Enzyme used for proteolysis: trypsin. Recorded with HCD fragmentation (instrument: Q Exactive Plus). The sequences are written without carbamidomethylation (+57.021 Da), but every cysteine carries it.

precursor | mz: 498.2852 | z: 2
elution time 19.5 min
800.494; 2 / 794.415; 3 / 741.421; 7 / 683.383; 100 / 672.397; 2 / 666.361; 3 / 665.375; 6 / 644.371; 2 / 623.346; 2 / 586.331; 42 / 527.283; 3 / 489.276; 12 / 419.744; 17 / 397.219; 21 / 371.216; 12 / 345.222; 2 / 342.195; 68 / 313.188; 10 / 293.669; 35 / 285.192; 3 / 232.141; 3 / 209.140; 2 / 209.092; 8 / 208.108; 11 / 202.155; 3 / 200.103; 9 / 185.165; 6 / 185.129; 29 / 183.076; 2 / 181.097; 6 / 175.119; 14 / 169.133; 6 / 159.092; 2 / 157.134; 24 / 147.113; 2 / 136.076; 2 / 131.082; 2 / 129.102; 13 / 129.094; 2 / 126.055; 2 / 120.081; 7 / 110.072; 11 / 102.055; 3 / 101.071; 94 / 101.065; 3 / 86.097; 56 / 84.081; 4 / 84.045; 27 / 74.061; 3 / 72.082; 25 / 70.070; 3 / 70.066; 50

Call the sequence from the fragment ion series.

Precursor at m/z 498.2852 and 2+, hence neutral mass 994.556 Da.

Reading from the C-terminal end, the y series starts at water plus a proton (19.018):
y1 175.119: +156.101 = R
y2 232.141: +57.022 = G
y3 345.222: +113.081 = L/I
y5 489.276: +144.054 = a gap that may be G + S (this step gives no order)
y6 586.331: +97.055 = P
y7 683.383: +97.052 = P
How far from the last y ion to MH+? 312.18 = residues not identified by this step

b series, reading in from the N-terminus, initial value a proton (1.007):
b2 185.129: +184.122 = a gap that may be A + L/I (this step gives no order)
b3 313.188: +128.059 = Q

From these steps alone: [gap 184.122]QPP[gap 144.054]LGR. Each L may be isoleucine.

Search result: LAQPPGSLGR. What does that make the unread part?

184.122 = LA (calculated 184.121)
144.054 = GS (calculated 144.053)
Its calculated mass is 994.556 Da, and the precursor gives 994.556.

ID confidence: 99%
Marked peaks: 175.119 = y1 +R | 232.141 = y2 +G | 345.222 = y3 +L | 489.276 = y5 +GS | 586.331 = y6 +P | 293.669 = y6(2+) | 683.383 = y7 +P | 342.195 = y7(2+) | 185.129 = b2 +LA | 313.188 = b3 +Q | 665.375 = y7-H2O | 666.361 = y7-NH3 | 794.415 = y8-NH3 | 397.219 = y8-H2O(2+) | 157.134 = a2 | 285.192 = a3 | 200.103 = internal-AQ | 70.066 = imm. P | 84.045 = imm. Q-NH3 | 86.097 = imm. L/I | 101.071 = imm. Q